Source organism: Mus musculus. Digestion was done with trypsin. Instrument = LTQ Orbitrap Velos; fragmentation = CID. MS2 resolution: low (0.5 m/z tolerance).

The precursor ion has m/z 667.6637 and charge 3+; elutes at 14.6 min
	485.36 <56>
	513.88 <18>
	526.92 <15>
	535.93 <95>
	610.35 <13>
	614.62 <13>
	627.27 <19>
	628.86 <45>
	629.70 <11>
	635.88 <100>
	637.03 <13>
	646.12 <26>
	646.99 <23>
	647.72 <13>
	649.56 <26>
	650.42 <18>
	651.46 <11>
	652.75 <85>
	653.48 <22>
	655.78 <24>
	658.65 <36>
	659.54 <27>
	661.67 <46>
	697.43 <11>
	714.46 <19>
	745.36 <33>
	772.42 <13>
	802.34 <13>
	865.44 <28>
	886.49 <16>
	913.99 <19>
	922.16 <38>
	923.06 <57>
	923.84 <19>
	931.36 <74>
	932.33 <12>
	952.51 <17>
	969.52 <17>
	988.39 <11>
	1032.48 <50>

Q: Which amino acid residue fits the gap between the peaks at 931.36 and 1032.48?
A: For a gap of 101.12, the match is threonine (T), with residue mass 101.05.

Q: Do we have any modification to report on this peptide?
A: Yes. What should be reported: a TMT 6/10/11-plex tag on the N-terminus and N-ethylmaleimide on C1.

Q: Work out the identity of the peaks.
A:
627.27,y6
714.46,y7
969.52,y10
485.36,y10^2+
535.93,y11^2+
628.86,y13^2+
772.42,y16^2+
745.36,b4
802.34,b5
931.36,b6
1032.48,b7
865.44,b15^2+
913.99,b16^2+
610.35,y6-NH3
697.43,y7-NH3
952.51,y10-NH3
526.92,y11-H2O^2+
661.67,precursor-H2O^3+
932.33,b6 13C

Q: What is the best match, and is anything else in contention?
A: [TMT6plex]-C[Nethylmaleimide]ASEGETPSASGAARPR
Estimated probability: 99%

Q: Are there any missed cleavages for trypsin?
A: No.

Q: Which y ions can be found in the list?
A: y6, y7, y10, y11, y13 and y16.

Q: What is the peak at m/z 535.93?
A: The peak at m/z 535.93 is assigned to y11^2+, which represents the last 11 residues (TPSASGAARPR), charge 2+.

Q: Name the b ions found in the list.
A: b4, b5, b6, b7, b15 and b16.